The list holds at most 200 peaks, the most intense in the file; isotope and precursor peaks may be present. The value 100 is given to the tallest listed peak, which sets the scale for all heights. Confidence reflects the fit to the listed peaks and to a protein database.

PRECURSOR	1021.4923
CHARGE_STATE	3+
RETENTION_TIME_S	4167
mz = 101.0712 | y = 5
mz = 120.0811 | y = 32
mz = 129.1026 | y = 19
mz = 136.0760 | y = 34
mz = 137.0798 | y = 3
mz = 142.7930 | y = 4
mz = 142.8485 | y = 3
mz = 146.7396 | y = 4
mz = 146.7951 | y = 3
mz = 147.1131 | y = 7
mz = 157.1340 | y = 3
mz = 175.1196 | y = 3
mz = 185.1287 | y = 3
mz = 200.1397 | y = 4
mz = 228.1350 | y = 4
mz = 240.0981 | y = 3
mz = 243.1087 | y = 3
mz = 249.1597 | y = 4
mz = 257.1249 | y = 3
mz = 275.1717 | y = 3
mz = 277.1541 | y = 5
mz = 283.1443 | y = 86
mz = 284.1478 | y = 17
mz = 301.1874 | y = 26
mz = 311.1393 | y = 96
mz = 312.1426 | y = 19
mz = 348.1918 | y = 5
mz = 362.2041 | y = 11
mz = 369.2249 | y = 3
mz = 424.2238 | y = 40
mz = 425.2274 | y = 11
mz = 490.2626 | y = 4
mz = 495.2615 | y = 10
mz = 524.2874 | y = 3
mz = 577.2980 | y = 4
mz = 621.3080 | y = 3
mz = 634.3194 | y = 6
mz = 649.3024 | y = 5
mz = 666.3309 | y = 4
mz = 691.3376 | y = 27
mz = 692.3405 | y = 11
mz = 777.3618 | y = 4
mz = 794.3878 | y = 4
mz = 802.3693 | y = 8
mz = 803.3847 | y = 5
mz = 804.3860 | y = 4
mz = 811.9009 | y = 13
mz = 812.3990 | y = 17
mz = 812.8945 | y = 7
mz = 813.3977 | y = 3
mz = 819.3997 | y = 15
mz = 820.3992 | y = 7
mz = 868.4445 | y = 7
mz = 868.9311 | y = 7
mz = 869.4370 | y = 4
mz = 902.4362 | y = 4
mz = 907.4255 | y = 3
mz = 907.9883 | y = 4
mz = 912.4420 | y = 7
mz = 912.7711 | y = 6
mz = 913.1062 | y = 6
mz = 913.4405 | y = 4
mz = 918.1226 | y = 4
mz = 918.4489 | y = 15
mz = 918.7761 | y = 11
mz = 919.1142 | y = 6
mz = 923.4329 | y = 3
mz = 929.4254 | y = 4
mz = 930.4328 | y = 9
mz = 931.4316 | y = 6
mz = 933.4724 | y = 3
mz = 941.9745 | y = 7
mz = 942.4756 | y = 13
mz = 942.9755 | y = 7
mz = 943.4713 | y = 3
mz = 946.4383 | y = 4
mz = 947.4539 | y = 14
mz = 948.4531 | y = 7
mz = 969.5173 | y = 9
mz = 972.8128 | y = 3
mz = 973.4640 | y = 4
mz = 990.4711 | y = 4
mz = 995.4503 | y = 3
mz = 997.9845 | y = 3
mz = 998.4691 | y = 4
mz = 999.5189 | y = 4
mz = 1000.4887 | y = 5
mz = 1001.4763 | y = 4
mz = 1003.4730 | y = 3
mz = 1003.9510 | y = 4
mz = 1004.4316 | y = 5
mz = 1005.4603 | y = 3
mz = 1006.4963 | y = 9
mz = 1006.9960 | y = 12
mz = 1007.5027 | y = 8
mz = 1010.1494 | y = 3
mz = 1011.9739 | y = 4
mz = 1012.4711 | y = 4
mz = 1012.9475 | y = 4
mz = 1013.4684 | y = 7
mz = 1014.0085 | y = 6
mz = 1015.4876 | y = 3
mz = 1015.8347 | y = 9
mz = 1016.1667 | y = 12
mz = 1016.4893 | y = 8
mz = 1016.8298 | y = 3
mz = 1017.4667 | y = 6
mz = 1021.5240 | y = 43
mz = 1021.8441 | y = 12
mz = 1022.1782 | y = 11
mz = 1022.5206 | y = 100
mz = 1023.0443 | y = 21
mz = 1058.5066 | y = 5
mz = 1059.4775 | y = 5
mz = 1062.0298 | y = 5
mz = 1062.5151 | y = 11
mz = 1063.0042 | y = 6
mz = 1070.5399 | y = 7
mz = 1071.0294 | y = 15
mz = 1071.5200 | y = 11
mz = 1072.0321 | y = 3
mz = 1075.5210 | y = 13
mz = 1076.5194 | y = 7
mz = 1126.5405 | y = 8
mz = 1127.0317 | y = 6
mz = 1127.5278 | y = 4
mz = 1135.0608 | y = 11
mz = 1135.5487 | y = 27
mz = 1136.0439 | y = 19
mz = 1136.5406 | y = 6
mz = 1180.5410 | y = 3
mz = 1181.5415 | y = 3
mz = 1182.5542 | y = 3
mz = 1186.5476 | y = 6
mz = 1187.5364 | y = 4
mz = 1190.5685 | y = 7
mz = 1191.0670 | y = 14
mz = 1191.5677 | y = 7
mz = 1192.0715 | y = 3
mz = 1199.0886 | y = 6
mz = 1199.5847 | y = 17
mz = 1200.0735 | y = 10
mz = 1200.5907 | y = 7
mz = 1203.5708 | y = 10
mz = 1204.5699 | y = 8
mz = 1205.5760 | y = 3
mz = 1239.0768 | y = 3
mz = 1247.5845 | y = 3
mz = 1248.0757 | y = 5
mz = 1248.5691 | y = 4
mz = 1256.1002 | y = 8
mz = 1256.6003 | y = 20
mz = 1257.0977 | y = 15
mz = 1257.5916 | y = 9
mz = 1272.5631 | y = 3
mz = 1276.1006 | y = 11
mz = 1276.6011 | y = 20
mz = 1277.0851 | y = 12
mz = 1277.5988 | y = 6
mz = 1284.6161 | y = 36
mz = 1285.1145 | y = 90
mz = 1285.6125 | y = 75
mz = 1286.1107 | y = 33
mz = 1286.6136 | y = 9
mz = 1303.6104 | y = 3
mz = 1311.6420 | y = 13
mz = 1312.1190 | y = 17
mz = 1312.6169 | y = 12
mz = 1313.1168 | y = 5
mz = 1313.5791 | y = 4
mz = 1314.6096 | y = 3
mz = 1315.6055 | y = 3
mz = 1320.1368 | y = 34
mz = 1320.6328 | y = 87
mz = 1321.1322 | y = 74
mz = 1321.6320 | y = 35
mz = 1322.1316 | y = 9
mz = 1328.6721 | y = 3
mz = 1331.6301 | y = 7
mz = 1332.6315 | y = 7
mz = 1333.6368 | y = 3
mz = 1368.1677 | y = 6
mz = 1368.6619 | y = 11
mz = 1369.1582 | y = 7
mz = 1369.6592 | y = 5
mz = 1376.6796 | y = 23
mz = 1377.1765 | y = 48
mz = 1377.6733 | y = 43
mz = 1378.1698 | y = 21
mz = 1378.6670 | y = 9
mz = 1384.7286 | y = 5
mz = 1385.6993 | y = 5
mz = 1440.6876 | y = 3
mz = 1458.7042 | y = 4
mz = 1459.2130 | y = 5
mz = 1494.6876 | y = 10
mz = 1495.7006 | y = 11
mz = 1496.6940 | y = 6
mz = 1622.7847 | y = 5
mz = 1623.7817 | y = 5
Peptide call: FYLAGNQEQEFLKYQQQQQGGSQSQK, 99%
Elemental formula: C134H200N38O45 | Calculated mass: 3061.4530 Da | Mass error: +0.7 ppm | Matched intensity: 71% | Bonds covered: 24 of 25 | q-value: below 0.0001 | Neutral mass: 3061.455 Da
Annotation: b2 at 311.14; y22^2+i at 1285.11; y23^2+i at 1320.63; a2 at 283.14; y22^2+2i at 1285.61; y23^2+2i at 1321.13; y24^2+i at 1377.18; y24^2+2i at 1377.67; b3 at 424.22; y22^2 at 1284.62; y23^2+3i at 1321.63; y23^2 at 1320.14; imm Y at 136.08; y22^2+3i at 1286.11; imm F at 120.08; y7 at 691.34; y24^2 at 1376.68; y24^2+3i at 1378.17; y22-NH3^2+i at 1276.60; y21^2+i at 1256.60; b2+i at 312.14; y1-H2O at 129.10; a2+i at 284.15; y14^2+i at 812.40; y20^2+i at 1199.58; y21^2+2i at 1257.10; y8 at 819.40; y9 at 947.45; y20-NH3^2+i at 1191.07; y16^2+i at 942.48; y10 at 1075.52; y14^2 at 811.90; y23-NH3^2 at 1311.64; y17^2+i at 1007.00; p-NH3^3+i at 1016.17; y19^2 at 1135.06; y3 at 362.20; y24-NH3^2+i at 1368.66; y13+i at 1495.70; b3+i at 425.23; y22-NH3^2 at 1276.10; y7+i at 692.34; y11 at 1203.57; b4 at 495.26; y13 at 1494.69; p-NH3^3 at 1015.83; y9-NH3 at 930.43; y17^2 at 1006.50; y21^2+3i at 1257.59; y21^2 at 1256.10; y11+i at 1204.57; y17^2+2i at 1007.50; y8-NH3 at 802.37; y19-NH3^2 at 1126.54; y20-NH3^2 at 1190.57; y15^2 at 868.44; y20-NH3^2+2i at 1191.57; y16^2 at 941.97; y10+i at 1076.52; y12+i at 1332.63; y16^2+2i at 942.98; y18^2 at 1070.54; y1 at 147.11; y9+i at 948.45; y14^2+2i at 812.89; y8+i at 820.40; y12 at 1331.63; y24-NH3^2+2i at 1369.16; y6 at 634.32; y20^2 at 1199.09; y13+2i at 1496.69; y9-NH3+i at 931.43; y24-NH3^2 at 1368.17; b19^2 at 1186.55; b17^2 at 1058.51; y21-NH3^2+i at 1248.08; y24-NH3^2+3i at 1369.66; y14+i at 1623.78; b6-NH3 at 649.30; imm Q at 101.07; y18-NH3^2 at 1062.03; y14 at 1622.78; y14-NH3^2 at 803.38; int YLA at 348.19; b25^2+i at 1459.21; int YL at 277.15; int YL-CO at 249.16; b7 at 794.39; y21-NH3^2+2i at 1248.57; b7-NH3 at 777.36; y24^3 at 918.12; y5 at 577.30; b25^2 at 1458.70; b6 at 666.33; y4 at 490.26; b10+i at 1181.54; int LA at 185.13; b10 at 1180.54; y17-NH3^2 at 997.98; int LA-CO at 157.13; b8 at 923.43; y21-NH3^2 at 1247.58; y20-NH3^2+3i at 1192.07; b10+2i at 1182.55; p-H2O^3 at 1015.49; y12+2i at 1333.64; y2 at 275.17; int NQ at 243.11; y16^2+3i at 943.47; y11+2i at 1205.58; y12-NH3+i at 1315.61; b12 at 1440.69; int QQ at 257.12; y12-NH3 at 1314.61; y14^2+3i at 813.40; imm Y+i at 137.08; y16-NH3^2 at 933.47

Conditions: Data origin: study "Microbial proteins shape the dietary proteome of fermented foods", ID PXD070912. Sample conditions: material: tempeh; extract: SDS lysate, S-Trap tryptic peptides. The proteins had been digested by trypsin. Instrument used: Orbitrap Exploris 480. Fragmentation used: HCD.